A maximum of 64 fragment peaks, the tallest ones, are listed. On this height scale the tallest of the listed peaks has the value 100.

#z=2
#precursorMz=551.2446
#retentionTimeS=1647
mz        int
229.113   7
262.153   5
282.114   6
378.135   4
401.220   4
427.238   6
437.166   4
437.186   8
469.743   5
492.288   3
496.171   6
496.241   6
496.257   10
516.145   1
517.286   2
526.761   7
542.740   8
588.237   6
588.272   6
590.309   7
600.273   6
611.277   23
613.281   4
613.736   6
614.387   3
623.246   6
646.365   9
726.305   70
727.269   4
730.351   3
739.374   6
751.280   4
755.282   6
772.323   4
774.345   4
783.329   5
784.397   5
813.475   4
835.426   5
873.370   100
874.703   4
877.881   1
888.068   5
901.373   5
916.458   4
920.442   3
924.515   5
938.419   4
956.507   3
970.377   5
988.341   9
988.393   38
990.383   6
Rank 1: LDFDDYASR [medium, 70%]; else IDFDDYASR [very low, 30%]
Measured neutral mass: 1100.475 Da
Identified fragments (top candidate):
ion	m/z
y7	873.370
y6	726.305
y8	988.393
y5	611.277
y4	496.257
y7^2	437.186
precursor-17^2	542.740
b5-18	588.237
y2	262.153
y8-18	970.377
b6-18	751.280
DYAS internal	437.166

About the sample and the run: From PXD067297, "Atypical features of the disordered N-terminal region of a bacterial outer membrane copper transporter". organism=Caulobacter vibrioides NA1000. Proteins were digested with trypsin. Run on timsTOF Pro.